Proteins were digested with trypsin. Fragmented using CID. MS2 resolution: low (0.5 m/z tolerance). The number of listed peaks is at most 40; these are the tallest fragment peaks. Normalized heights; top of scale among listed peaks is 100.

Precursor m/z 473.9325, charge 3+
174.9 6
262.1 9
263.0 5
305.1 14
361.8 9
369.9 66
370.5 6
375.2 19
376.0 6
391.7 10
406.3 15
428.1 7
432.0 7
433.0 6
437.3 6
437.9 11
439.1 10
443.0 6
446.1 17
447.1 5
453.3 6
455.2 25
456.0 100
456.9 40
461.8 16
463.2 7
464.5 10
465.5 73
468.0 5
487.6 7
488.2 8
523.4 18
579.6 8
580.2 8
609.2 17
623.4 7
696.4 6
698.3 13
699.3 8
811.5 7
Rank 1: LEALAAELYALSR (firm)
Elemental formula: C64H106N16O20; Precursor error: -0.9 ppm; Intensity explained: 31%; Cleavages seen: 7 of 12; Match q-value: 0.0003; Neutral mass: 1418.776 Da
Peaks accounted for:
174.9 6 y1
262.1 9 y2
263.0 5 ?
305.1 14 y5(2+)
361.8 9 y6(2+)
369.9 66 ?
370.5 6 ?
375.2 19 y3
376.0 6 ?
391.7 10 ?
406.3 15 b8(2+)
428.1 7 y4-H2O
432.0 7 ?
433.0 6 ?
437.3 6 ?
437.9 11 ?
439.1 10 ?
443.0 6 ?
446.1 17 y4
447.1 5 y4 isotope
453.3 6 ?
455.2 25 ?
456.0 100 ?
456.9 40 ?
461.8 16 y8(2+)
463.2 7 ?
464.5 10 ?
465.5 73 ?
468.0 5 ?
487.6 7 b9(2+)
488.2 8 ?
523.4 18 b10(2+)
579.6 8 ?
580.2 8 ?
609.2 17 y5
623.4 7 b12(2+)
696.4 6 ?
698.3 13 b7
699.3 8 b7 isotope
811.5 7 b8